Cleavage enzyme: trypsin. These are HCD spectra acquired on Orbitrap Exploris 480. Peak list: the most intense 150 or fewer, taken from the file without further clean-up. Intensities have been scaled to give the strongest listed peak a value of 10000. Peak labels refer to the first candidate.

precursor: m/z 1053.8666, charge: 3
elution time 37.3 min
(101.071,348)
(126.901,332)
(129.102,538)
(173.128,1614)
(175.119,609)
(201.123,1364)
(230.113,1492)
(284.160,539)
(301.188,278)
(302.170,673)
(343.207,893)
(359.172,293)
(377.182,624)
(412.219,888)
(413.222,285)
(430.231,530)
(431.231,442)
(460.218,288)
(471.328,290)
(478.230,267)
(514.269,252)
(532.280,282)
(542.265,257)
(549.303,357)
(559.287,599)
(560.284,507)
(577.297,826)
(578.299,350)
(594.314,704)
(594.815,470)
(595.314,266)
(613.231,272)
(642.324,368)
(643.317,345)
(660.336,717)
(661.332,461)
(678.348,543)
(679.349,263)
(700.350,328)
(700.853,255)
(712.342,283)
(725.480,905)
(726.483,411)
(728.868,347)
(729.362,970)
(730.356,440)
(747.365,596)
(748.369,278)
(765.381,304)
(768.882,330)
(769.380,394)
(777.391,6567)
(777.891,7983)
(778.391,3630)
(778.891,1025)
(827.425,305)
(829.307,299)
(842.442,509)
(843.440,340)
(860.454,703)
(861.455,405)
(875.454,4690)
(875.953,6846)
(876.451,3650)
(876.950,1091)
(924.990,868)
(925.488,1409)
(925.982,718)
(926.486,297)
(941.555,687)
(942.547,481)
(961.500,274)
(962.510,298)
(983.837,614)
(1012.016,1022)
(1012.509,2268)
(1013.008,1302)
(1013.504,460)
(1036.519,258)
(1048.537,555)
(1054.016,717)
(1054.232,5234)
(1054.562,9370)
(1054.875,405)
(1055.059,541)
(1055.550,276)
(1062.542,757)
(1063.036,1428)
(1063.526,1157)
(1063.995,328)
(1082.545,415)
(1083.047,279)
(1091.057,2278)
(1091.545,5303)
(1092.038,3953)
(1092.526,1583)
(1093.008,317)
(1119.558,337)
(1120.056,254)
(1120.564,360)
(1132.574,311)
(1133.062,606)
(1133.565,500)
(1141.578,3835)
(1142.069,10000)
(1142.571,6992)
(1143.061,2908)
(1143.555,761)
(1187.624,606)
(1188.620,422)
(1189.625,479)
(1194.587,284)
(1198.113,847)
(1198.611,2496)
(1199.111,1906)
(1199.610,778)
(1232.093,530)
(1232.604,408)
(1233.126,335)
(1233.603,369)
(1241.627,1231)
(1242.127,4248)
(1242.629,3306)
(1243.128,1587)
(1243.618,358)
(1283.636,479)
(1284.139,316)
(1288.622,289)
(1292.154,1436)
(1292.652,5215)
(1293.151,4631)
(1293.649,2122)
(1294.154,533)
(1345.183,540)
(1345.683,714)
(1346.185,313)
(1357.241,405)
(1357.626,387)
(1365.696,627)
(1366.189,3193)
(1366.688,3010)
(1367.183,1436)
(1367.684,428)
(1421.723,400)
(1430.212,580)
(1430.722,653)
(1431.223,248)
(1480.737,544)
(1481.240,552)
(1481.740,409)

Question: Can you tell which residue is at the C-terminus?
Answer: R, arginine.

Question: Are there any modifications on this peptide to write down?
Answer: Yes, list propionamide on C12.

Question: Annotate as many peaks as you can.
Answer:
imm Q: 101.071
a2: 173.128
y1: 175.119
b2: 201.123
b3-H2O: 284.160
b3: 302.170
y3: 343.207
internal-TQF-H2O: 359.172
internal-TQF: 377.182
b4-H2O: 412.219
b4-H2O+i: 413.222
b4: 430.231
internal-TQFT: 478.230
a5: 549.303
b5-H2O: 559.287
b5: 577.297
b5+i: 578.299
y10^2: 594.314
y10^2+i: 594.815
y10^2+2i: 595.314
internal-PGPDMD: 613.231
y11-NH3^2: 643.317
b6-H2O: 660.336
b6: 678.348
b6+i: 679.349
y12^2: 700.350
y12^2+i: 700.853
y6: 725.480
y6+i: 726.483
y13^2: 728.868
b7-H2O: 747.365
b7-H2O+i: 748.369
b7: 765.381
y14-NH3^2: 768.882
y14-NH3^2+i: 769.380
y14^2: 777.391
y14^2+i: 777.891
y14^2+2i: 778.391
y14^2+3i: 778.891
b8-H2O: 860.454
b8-H2O+i: 861.455
y16^2: 875.454
y16^2+i: 875.953
y16^2+2i: 876.451
y16^2+3i: 876.950
y17^2: 924.990
y17^2+i: 925.488
y17^2+2i: 925.982
y17^2+3i: 926.486
y8: 941.555
b9-H2O: 961.500
b9-H2O+i: 962.510
y18^2: 1012.016
y18^2+i: 1012.509
y18^2+2i: 1013.008
y18^2+3i: 1013.504
b10: 1036.519
y19^2: 1062.542
y19^2+i: 1063.036
y20-NH3^2: 1082.545
y20-NH3^2+i: 1083.047
y20^2: 1091.057
b11-H2O: 1119.558
b11-H2O+i: 1120.564
y21-H2O^2: 1132.574
y21-NH3^2: 1133.062
y21-NH3^2+i: 1133.565
y21^2: 1141.578
y10: 1187.624
y10+i: 1188.620
y10+2i: 1189.625
y22^2: 1198.113
y23-NH3^2: 1233.126
y23^2: 1241.627
y24-NH3^2: 1283.636
y24-NH3^2+i: 1284.139
y24^2: 1292.154
y25^2: 1365.696

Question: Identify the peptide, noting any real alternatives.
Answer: {"SLTQFTSITGTC[+71.0371]VPVPGPDMDTDRIIPAR": "90%"}

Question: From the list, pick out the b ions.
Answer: b2, b3, b4, b5, b6, b7 and b10.

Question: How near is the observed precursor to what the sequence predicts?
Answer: The theoretical m/z is 1053.8653, which gives an error of +1.2 ppm.

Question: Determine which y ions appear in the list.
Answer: y1, y3, y6, y8, y10, y12, y13, y14, y16, y17, y18, y19, y20, y21, y22, y23, y24 and y25.